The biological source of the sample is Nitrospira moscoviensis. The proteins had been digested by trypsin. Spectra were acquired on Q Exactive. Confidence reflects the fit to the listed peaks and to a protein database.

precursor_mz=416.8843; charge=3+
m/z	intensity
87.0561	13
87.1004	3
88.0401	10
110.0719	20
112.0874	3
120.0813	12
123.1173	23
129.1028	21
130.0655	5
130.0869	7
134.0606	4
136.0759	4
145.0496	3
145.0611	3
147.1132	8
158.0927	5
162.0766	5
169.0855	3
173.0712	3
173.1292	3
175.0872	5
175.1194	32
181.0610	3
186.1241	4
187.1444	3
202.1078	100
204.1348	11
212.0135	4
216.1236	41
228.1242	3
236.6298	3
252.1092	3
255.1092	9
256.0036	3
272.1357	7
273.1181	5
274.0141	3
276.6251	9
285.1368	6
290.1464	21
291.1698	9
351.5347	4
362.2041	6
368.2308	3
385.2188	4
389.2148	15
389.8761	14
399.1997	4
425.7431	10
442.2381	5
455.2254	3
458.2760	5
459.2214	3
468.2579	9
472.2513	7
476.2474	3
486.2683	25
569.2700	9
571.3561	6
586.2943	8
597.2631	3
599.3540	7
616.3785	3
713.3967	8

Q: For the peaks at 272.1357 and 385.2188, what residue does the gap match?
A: The difference is 113.0831, which corresponds to leucine or isoleucine (L/I), residue mass 113.0841.

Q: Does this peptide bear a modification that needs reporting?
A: Yes, the peptide bears oxidation on M7.

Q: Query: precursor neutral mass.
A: Mass (neutral) 1247.631 Da, computed as (m/z − 1.00728) × 3.

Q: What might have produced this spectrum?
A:
  DRLTINM(+15.99)VDR - 0.99

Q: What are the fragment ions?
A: 87.0561 -> imm N, 88.0401 -> a1, 112.0874 -> imm R-NH3, 158.0927 -> y1-NH3, 175.1194 -> y1, 255.1092 -> b2-NH3, 272.1357 -> b2, 273.1181 -> y2-NH3, 290.1464 -> y2, 385.2188 -> b3, 389.2148 -> y3, 458.2760 -> a4, 468.2579 -> b4-H2O, 472.2513 -> y4-CH4SO, 486.2683 -> b4, 571.3561 -> a5, 586.2943 -> y5-CH4SO, 599.3540 -> b5, 713.3967 -> b6

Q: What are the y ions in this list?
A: y1, y2 and y3.

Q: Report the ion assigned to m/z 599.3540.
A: The peak at m/z 599.3540 is the ion b5, which here means the first 5 residues (DRLTI), charge 1+.